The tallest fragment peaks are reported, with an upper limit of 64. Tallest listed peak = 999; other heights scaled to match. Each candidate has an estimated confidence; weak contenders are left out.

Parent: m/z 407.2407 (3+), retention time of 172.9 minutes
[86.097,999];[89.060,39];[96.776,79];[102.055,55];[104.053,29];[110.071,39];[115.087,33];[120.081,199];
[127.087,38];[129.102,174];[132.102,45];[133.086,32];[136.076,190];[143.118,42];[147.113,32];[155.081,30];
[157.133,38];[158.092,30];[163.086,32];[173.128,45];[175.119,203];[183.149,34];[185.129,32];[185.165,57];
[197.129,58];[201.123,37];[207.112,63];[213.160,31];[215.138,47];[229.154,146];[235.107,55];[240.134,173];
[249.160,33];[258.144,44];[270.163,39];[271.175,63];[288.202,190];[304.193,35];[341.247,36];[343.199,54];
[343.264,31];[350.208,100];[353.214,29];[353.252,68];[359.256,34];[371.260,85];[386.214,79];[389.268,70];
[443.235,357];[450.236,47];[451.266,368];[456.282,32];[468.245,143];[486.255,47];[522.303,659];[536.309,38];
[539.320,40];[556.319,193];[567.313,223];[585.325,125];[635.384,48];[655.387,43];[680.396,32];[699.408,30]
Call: EVKDILAYLR
Posterior probability: 98%
Matched intensity: 53% | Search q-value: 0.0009 | Neutral mass: 1218.700 Da | Order taken from the database: E1-I5
Labelled peaks:
ion	m/z
imm(L/I)	86.097
a1	102.055
imm(Y)	136.076
LA-CO internal	157.133
y1-NH3	158.092
y1	175.119
LA internal	185.129
a2	201.123
AY-CO internal	207.112
AY internal	235.107
y2-NH3	271.175
y2	288.202
VKD internal	343.199
y3	451.266
VKDI internal	456.282
y4	522.303
b5-H2O	567.313
b5	585.325
y5	635.384
b6-H2O	680.396

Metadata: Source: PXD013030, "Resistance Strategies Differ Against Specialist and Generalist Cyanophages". Experimental condition: organism: Synechococcus; treatment: cyanophage infection. The protease used was trypsin. How were the spectra acquired? On Q Exactive, using HCD.